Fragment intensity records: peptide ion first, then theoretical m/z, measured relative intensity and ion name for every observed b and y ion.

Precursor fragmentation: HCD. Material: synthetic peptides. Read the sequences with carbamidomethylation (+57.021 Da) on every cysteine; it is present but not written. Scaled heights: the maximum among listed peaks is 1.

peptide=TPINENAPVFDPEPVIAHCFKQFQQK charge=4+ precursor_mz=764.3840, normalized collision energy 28
147.113 | 0.02 "y1"
199.108 | 0.13 "b2"
275.171 | 0.02 "y2"
312.192 | 0.02 "b3"
403.230 | 0.01 "y3"
426.235 | 0.03 "b4"
544.289 | 0.27 "y13(3+)"
550.298 | 0.03 "y4"
555.277 | 0.07 "b5"
557.279 | 0.02 "y8(2+)"
619.654 | 0.42 "y15(3+)"
625.809 | 0.02 "y9(2+)"
657.996 | 0.05 "y16(3+)"
661.327 | 0.05 "y10(2+)"
669.320 | 0.10 "b6"
678.357 | 0.04 "y5"
717.869 | 0.10 "y11(2+)"
740.357 | 0.76 "b7"
767.403 | 0.04 "y12(2+)"
772.393 | 0.07 "y19(3+)"
806.452 | 0.02 "y6"
815.930 | 1.00 "y13(2+)"
837.410 | 0.05 "b8"
880.451 | 0.09 "y14(2+)"
928.977 | 0.88 "y15(2+)"
936.479 | 0.35 "b9"
953.520 | 0.02 "y7"
986.491 | 0.22 "y16(2+)"
1051.504 | 0.02 "b19(2+)"
1060.025 | 0.20 "y17(2+)"
1083.547 | 0.05 "b10"
1109.559 | 0.02 "y18(2+)"
1113.551 | 0.03 "y8"
1198.574 | 0.14 "b11"
1250.610 | 0.03 "y9"
1250.626 | 0.03 "y21(2+)"
1321.647 | 0.03 "y10"

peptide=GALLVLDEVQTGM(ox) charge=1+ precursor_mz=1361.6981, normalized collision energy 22
166.053 | 0.01 "y1"
223.075 | 0.01 "y2"
242.150 | 0.01 "b3"
324.122 | 0.05 "y3"
355.234 | 0.05 "b4"
452.181 | 0.19 "y4"
454.302 | 0.17 "b5"
551.249 | 0.14 "y5"
567.386 | 0.14 "b6"
680.292 | 0.10 "y6"
682.413 | 0.12 "b7"
795.319 | 0.14 "y7"
811.456 | 0.48 "b8"
908.403 | 0.19 "y8"
910.524 | 1.00 "b9"
1007.471 | 0.07 "y9"
1038.583 | 0.38 "b10"
1120.555 | 0.03 "y10"
1139.631 | 0.53 "b11"
1196.652 | 0.12 "b12"
1233.640 | 0.02 "y11"

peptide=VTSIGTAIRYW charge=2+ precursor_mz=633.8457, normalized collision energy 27
201.123 | 0.27 "b2"
205.097 | 0.04 "y1"
288.155 | 0.06 "b3"
368.160 | 0.04 "y2"
401.239 | 0.02 "b4"
405.219 | 0.01 "y6(2+)"
433.730 | 0.01 "y7(2+)"
450.269 | 0.01 "b9(2+)"
458.261 | 0.01 "b5"
490.272 | 0.02 "y8(2+)"
524.262 | 0.11 "y3"
531.801 | 0.01 "b10(2+)"
533.788 | 0.02 "y9(2+)"
559.309 | 0.01 "b6"
584.311 | 0.02 "y10(2+)"
630.346 | 0.01 "b7"
637.346 | 0.17 "y4"
708.383 | 0.18 "y5"
743.430 | 0.01 "b8"
809.430 | 0.22 "y6"
866.452 | 1.00 "y7"
899.531 | 0.05 "b9"
979.536 | 0.16 "y8"
1062.594 | 0.03 "b10"
1066.568 | 0.43 "y9"
1167.616 | 0.07 "y10"

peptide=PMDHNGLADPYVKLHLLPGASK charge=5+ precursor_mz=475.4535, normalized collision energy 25
147.113 | 0.02 "y1"
229.101 | 0.01 "b2"
230.132 | 0.38 "y5(2+)"
234.145 | 0.04 "y2"
241.097 | 0.02 "b4(2+)"
286.674 | 0.02 "y6(2+)"
298.118 | 0.05 "b5(2+)"
305.182 | 0.02 "y3"
326.629 | 0.07 "b6(2+)"
344.127 | 0.01 "b3"
362.203 | 0.09 "y4"
383.171 | 0.08 "b7(2+)"
411.745 | 0.02 "y8(2+)"
418.690 | 0.06 "b8(2+)"
442.603 | 0.01 "y12(3+)"
459.256 | 0.92 "y5"
468.287 | 0.02 "y9(2+)"
474.954 | 0.97 "y13(3+)"
476.203 | 1.00 "b9(2+)"
481.186 | 0.04 "b4"
513.296 | 0.01 "y14(3+)"
524.729 | 0.06 "b10(2+)"
532.335 | 0.05 "y10(2+)"
536.975 | 0.01 "y15(3+)"
563.612 | 0.27 "b15(3+)"
572.340 | 0.06 "y6"
574.670 | 0.01 "y16(3+)"
581.869 | 0.14 "y11(2+)"
593.677 | 0.02 "y17(3+)"
595.229 | 0.01 "b5"
601.307 | 0.12 "b16(3+)"
606.261 | 0.04 "b11(2+)"
639.001 | 0.02 "b17(3+)"
652.251 | 0.03 "b6"
655.795 | 0.01 "b12(2+)"
663.401 | 0.07 "y12(2+)"
685.424 | 0.02 "y7"
711.927 | 0.04 "y13(2+)"
765.335 | 0.02 "b7"
769.440 | 0.01 "y14(2+)"
776.385 | 0.01 "b14(2+)"
804.959 | 0.01 "y15(2+)"
822.483 | 0.01 "y8"
836.372 | 0.03 "b8"
844.914 | 0.06 "b15(2+)"
901.456 | 0.01 "b16(2+)"
935.567 | 0.01 "y9"
951.399 | 0.10 "b9"
1048.452 | 0.01 "b10"
1211.515 | 0.01 "b11"

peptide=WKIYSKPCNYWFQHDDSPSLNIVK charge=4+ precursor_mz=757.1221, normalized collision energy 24
147.113 | 0.07 "y1"
246.181 | 0.05 "y2"
315.182 | 0.27 "b2"
385.742 | 0.03 "y7(2+)"
428.266 | 0.19 "b3"
591.329 | 0.04 "b4"
612.815 | 0.11 "y11(2+)"
685.317 | 0.13 "b15(3+)"
723.660 | 0.07 "b16(3+)"
750.378 | 0.05 "y13(2+)"
763.866 | 0.04 "b11(2+)"
783.376 | 0.05 "y19(3+)"
812.386 | 0.09 "y20(3+)"
843.418 | 0.04 "y14(2+)"
866.741 | 0.37 "y21(3+)"
889.741 | 0.06 "b21(3+)"
901.430 | 0.05 "b13(2+)"
904.436 | 1.00 "y22(3+)"
947.134 | 0.08 "y23(3+)"
972.536 | 0.06 "y9"
1087.563 | 0.08 "y10"
1110.513 | 0.08 "y18(2+)"

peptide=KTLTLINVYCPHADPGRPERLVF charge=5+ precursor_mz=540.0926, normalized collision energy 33
166.086 | 0.07 "y1"
230.150 | 0.02 "b2"
265.155 | 0.01 "y2"
335.729 | 0.01 "b6(2+)"
343.234 | 0.03 "b3"
380.721 | 0.01 "y6(2+)"
392.750 | 0.01 "b7(2+)"
419.563 | 0.01 "y11(3+)"
444.282 | 0.07 "b4"
465.249 | 0.09 "y12(3+)"
487.283 | 0.01 "y8(2+)"
497.600 | 0.14 "y13(3+)"
535.809 | 1.00 "y9(2+)"
550.944 | 0.06 "y14(3+)"
557.366 | 0.33 "b5"
593.322 | 0.01 "y10(2+)"
605.298 | 0.06 "y15(3+)"
628.841 | 0.04 "y11(2+)"
638.321 | 0.02 "y16(3+)"
670.450 | 0.03 "b6"
676.335 | 0.03 "y17(3+)"
697.370 | 0.04 "y12(2+)"
714.030 | 0.01 "y18(3+)"
745.897 | 0.27 "y13(2+)"
760.435 | 0.02 "y6"
784.493 | 0.02 "b7"
825.912 | 0.07 "y14(2+)"
907.444 | 0.10 "y15(2+)"
956.978 | 0.01 "y16(2+)"
1070.611 | 0.03 "y9"

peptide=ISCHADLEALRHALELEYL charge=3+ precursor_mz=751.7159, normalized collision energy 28
132.102 | 0.19 "y1"
201.123 | 0.04 "b2"
295.165 | 0.58 "y2"
361.154 | 0.01 "b3"
424.208 | 0.02 "y3"
498.213 | 0.05 "b4"
499.224 | 0.01 "b9(2+)"
569.250 | 0.06 "b5"
633.817 | 0.03 "b11(2+)"
684.277 | 0.10 "b6"
702.346 | 0.11 "b12(2+)"
737.865 | 0.25 "b13(2+)"
794.407 | 0.25 "b14(2+)"
797.361 | 0.04 "b7"
858.928 | 0.83 "b15(2+)"
878.467 | 0.01 "y15(2+)"
915.470 | 0.37 "b16(2+)"
926.404 | 0.04 "b8"
946.997 | 0.02 "y16(2+)"
979.991 | 1.00 "b17(2+)"
987.515 | 0.01 "y8"
997.441 | 0.04 "b9"
1027.012 | 0.02 "y17(2+)"
1061.523 | 0.07 "b18(2+)"
1070.528 | 0.03 "y18(2+)"
1110.525 | 0.02 "b10"
1143.616 | 0.01 "y9"
1266.626 | 0.02 "b11"
1403.685 | 0.01 "b12"

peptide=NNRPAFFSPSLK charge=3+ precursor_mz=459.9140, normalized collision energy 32
147.113 | 0.21 "y1"
193.101 | 0.03 "b3(2+)"
222.644 | 0.17 "y4(2+)"
229.093 | 0.03 "b2"
260.197 | 0.23 "y2"
266.160 | 0.07 "y5(2+)"
277.146 | 0.04 "b5(2+)"
339.695 | 0.03 "y6(2+)"
347.229 | 0.19 "y3"
350.680 | 0.02 "b6(2+)"
385.194 | 0.23 "b3"
424.214 | 0.02 "b7(2+)"
444.282 | 1.00 "y4"
467.730 | 0.01 "b8(2+)"
482.247 | 0.02 "b4"
531.314 | 0.82 "y5"
553.284 | 0.66 "b5"
575.324 | 0.12 "y10(2+)"
632.346 | 0.23 "y11(2+)"
678.382 | 0.65 "y6"
700.353 | 0.51 "b6"
825.451 | 0.12 "y7"
847.421 | 0.08 "b7"
896.488 | 0.04 "y8"
934.453 | 0.02 "b8"
993.540 | 0.03 "y9"

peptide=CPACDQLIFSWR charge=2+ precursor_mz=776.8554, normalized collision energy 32
175.119 | 0.27 "y1"
258.091 | 0.19 "b2"
329.128 | 1.00 "b3"
361.198 | 0.14 "y2"
448.230 | 0.45 "y3"
489.158 | 0.09 "b4"
595.299 | 0.94 "y4"
604.185 | 0.16 "b5"
612.795 | 0.02 "y9(2+)"
696.840 | 0.39 "y11(2+)"
708.383 | 0.59 "y5"
732.244 | 0.08 "b6"
821.467 | 0.41 "y6"
845.328 | 0.12 "b7"
949.525 | 0.57 "y7"
958.412 | 0.06 "b8"
1064.552 | 0.65 "y8"
1224.583 | 0.96 "y9"
1295.620 | 0.71 "y10"
1392.673 | 0.13 "y11"

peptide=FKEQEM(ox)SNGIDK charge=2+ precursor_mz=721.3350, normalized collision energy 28
147.113 | 0.34 "y1"
262.140 | 0.49 "y2"
276.171 | 0.62 "b2"
405.213 | 0.30 "b3"
546.288 | 0.22 "y5"
647.801 | 0.51 "y11(2+)"
780.356 | 0.23 "y7"
1037.457 | 0.43 "y9"
1166.499 | 1.00 "y10"
1180.530 | 0.19 "b10"
1295.557 | 0.26 "b11"

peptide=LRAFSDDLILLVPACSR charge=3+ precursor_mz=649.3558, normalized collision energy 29
175.119 | 0.01 "y1"
262.151 | 0.01 "y2"
270.192 | 0.01 "b2"
295.639 | 0.15 "y5(2+)"
345.174 | 0.02 "y6(2+)"
345.682 | 0.01 "b6(2+)"
403.196 | 0.01 "b7(2+)"
422.182 | 0.01 "y3"
459.738 | 0.07 "b8(2+)"
488.298 | 0.01 "b4"
493.219 | 0.03 "y4"
516.280 | 0.17 "b9(2+)"
572.822 | 0.14 "b10(2+)"
575.330 | 0.01 "b5"
590.271 | 1.00 "y5"
629.364 | 0.03 "b11(2+)"
689.340 | 0.27 "y6"
690.357 | 0.07 "b6"
802.424 | 0.20 "y7"
803.419 | 0.06 "y14(2+)"
805.384 | 0.09 "b7"
915.508 | 0.12 "y8"
916.988 | 0.01 "y16(2+)"
918.468 | 0.30 "b8"
1028.592 | 0.01 "y9"
1031.552 | 0.33 "b9"
1144.636 | 0.21 "b10"
1257.720 | 0.07 "b11"
1356.789 | 0.02 "b12"

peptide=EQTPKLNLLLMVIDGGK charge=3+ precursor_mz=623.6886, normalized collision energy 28
147.113 | 0.25 "y1"
261.156 | 0.17 "y3"
376.183 | 0.22 "y4"
462.761 | 0.15 "b8(2+)"
489.267 | 0.40 "y5"
519.303 | 0.24 "b9(2+)"
588.335 | 0.67 "y6"
719.376 | 1.00 "y7"
755.955 | 0.30 "y14(2+)"
806.479 | 0.24 "y15(2+)"
832.460 | 0.93 "y8"
833.466 | 0.34 "b15(2+)"
924.515 | 0.28 "b8"

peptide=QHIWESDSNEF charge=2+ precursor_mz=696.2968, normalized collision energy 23
166.086 | 0.72 "y1"
266.125 | 0.15 "b2"
295.129 | 0.09 "y2"
379.209 | 0.22 "b3"
409.172 | 0.09 "y3"
549.236 | 0.12 "b9(2+)"
565.288 | 0.15 "b4"
613.757 | 1.00 "b10(2+)"
632.267 | 0.12 "y10(2+)"
694.331 | 0.35 "b5"
781.363 | 0.15 "b6"
827.305 | 0.08 "y7"
896.390 | 0.16 "b7"
983.422 | 0.27 "b8"
1097.465 | 0.40 "b9"
1226.507 | 0.32 "b10"

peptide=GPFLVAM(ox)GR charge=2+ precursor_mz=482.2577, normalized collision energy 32
155.081 | 0.94 "b2"
175.119 | 0.04 "y1"
232.140 | 0.07 "y2"
302.150 | 0.80 "b3"
331.686 | 0.01 "y6(2+)"
379.176 | 0.10 "y3"
415.234 | 0.14 "b4"
450.213 | 0.76 "y4"
453.747 | 0.05 "y8(2+)"
514.302 | 0.03 "b5"
549.281 | 1.00 "y5"
585.340 | 0.01 "b6"
662.365 | 0.62 "y6"
809.434 | 0.38 "y7"